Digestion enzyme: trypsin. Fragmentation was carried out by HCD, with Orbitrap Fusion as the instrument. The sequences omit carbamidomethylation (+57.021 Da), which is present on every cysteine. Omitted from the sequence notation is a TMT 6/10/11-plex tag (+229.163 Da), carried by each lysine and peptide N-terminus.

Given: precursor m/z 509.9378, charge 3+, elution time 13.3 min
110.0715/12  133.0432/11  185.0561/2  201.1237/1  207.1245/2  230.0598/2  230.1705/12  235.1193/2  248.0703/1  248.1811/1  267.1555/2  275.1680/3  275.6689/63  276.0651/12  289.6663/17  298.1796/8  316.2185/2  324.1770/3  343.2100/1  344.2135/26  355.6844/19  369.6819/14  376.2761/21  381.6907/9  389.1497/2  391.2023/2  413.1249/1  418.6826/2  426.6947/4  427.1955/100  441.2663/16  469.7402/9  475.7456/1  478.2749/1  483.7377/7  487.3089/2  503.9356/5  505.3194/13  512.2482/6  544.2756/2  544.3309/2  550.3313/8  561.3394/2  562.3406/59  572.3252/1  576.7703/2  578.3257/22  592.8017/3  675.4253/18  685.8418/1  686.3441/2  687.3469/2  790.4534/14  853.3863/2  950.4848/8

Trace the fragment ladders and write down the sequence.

The neutral mass of the precursor (m/z 509.9378, 3+) is 1526.792 Da.

y ladder, read from the C-terminal end, beginning with water plus a proton (19.018):
y1 376.2761: +357.2583 = K(+229.16)
y2 505.3194: +129.0433 = E
y3 562.3406: +57.0212 = G
y4 675.4253: +113.0847 = L/I
y5 790.4534: +115.0281 = D
y6 950.4848: +160.0314 = C(+57.02)
Intact peptide (MH+) less the final y ion: 577.31 = residues not identified by this step

Starting from a proton (1.007), the b series reads from the N-terminus:
b1 344.2135: +343.2062 = N with the terminal +229.16
b2 441.2663: +97.0528 = P
b3 578.3257: +137.0594 = H
b5 853.3863: +275.0606 = maybe C(+57.02) + D; order not shown

Peptide matched to the spectrum: NPHCDLGEK, computed mass 1526.792 Da. Note that the steps do not separate L from I.

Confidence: near certain
Assigned peaks: 427.20 is b5(2+), 562.34 is y3, 344.21 is b1, 578.33 is b3, 376.28 is y1, 675.43 is y4, 289.67 is b3(2+), 441.27 is b2, 369.68 is b4(2+), 790.45 is y5, 505.32 is y2, 110.07 is H immonium, 276.07 is int. CD, 230.17 is tag ion, 133.04 is C(cam) immonium, 950.48 is y6, 550.33 is a3, 483.74 is b6(2+), 512.25 is b7(2+), 503.94 is precursor-H2O(3+), 592.80 is y8(2+), 853.39 is b5, 389.15 is int. CDL, 235.12 is int. PH, 544.33 is y3-H2O, 418.68 is b5-NH3(2+), 316.22 is a1, 576.77 is b8(2+), 207.12 is int. PH-CO, 487.31 is y2-H2O, 544.28 is y7(2+), 248.07 is int. CD-CO, 475.75 is y6(2+), 413.12 is int. HCD